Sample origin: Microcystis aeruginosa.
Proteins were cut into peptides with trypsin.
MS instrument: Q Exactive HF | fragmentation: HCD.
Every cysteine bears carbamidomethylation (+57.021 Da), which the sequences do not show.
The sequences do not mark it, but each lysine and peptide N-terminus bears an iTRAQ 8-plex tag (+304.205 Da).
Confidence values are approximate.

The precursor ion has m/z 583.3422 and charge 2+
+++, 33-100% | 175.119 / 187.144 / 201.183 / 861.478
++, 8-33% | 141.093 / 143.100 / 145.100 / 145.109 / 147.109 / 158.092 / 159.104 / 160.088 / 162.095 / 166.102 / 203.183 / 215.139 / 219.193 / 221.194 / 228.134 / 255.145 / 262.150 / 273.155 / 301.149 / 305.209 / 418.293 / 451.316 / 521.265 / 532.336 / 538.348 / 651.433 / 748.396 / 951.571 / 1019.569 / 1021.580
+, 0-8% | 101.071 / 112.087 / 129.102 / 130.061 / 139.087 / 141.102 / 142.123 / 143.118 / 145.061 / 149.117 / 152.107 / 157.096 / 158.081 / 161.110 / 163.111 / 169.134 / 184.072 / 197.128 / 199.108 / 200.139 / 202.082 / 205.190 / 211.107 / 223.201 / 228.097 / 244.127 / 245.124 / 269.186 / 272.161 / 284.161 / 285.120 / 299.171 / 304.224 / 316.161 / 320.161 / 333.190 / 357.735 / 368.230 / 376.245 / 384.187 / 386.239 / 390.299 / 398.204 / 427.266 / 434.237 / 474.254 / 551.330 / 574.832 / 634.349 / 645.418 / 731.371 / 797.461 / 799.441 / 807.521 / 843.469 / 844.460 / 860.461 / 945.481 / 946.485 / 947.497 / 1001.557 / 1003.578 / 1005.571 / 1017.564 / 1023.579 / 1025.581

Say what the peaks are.
immonium R-NH3: 112.09
y1-NH3: 158.09
y1: 175.12
y2-NH3: 245.12
y2: 262.15
whole tag: 305.21
y3-NH3: 316.16
y3: 333.19
a1: 390.30
b1: 418.29
y4: 434.24
y5: 521.27
b2: 532.34
prec-NH3²⁺: 574.83
y6: 634.35
b3: 645.42
y7-NH3: 731.37
y7: 748.40

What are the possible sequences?
LNLSTASR (confidence 0.99)

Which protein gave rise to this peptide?
Rho termination factor-like N-terminal domain-containing protein (MAE_42910, B0JSF5), residues 104 to 111.

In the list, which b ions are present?
b1, b2 and b3.

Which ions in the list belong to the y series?
y1, y2, y3, y4, y5, y6 and y7.

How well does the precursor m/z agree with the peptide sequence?
The expected m/z is 583.3457, making the error -6.1 ppm.